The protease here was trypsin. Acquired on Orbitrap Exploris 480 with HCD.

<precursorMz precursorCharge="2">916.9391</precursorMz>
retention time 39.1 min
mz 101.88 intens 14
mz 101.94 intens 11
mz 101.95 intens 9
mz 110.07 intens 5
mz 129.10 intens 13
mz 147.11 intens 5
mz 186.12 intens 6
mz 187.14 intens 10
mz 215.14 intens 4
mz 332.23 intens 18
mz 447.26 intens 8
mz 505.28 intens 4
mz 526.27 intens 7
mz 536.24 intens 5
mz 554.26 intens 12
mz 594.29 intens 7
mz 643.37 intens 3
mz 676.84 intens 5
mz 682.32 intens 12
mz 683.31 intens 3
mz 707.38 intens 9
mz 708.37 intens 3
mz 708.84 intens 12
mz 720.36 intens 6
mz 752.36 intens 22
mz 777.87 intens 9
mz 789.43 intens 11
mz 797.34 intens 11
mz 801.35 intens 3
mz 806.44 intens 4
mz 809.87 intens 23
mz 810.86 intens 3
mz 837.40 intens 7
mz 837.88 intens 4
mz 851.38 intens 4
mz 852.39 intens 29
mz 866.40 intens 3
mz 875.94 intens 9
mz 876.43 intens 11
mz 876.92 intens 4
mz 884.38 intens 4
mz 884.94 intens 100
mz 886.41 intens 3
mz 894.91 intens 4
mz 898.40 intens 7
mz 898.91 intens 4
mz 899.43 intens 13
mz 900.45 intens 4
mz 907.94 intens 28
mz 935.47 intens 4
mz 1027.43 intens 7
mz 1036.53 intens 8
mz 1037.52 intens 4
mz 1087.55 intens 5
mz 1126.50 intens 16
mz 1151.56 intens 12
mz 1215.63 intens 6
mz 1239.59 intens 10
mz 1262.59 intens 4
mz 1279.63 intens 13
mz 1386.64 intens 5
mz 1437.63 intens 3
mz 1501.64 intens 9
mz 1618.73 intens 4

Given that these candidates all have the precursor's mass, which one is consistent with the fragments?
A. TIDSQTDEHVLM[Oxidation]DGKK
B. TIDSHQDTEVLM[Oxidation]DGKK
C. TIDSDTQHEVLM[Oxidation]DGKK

B, peptide TIDSHQDTEVLM[Oxidation]DGKK.

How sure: firm, 99%
Fragment assignments:
110.07,imm(H)
129.10,y1-H2O
147.11,y1
186.12,GK internal
187.14,a2
215.14,b2
332.23,y3
447.26,y4
536.24,b5-H2O
554.26,b5
594.29,y5
676.84,y12-CH4SO 2+
682.32,b6
707.38,y6
708.84,y12 2+
720.36,y13-CH4SO 2+
752.36,y13 2+
777.87,y14-CH4SO 2+
789.43,y7-NH3
797.34,b7
801.35,y14-NH3 2+
806.44,y7
809.87,y14 2+
866.40,y15 2+
884.94,precursor-CH4SO 2+
898.40,b8
907.94,precursor-H2O 2+
935.47,y8
1027.43,b9
1036.53,y9
1126.50,b10
1151.56,y10
1215.63,y11-CH4SO
1239.59,b11
1262.59,y11-NH3
1279.63,y11
1386.64,b12
1501.64,b13
1618.73,y14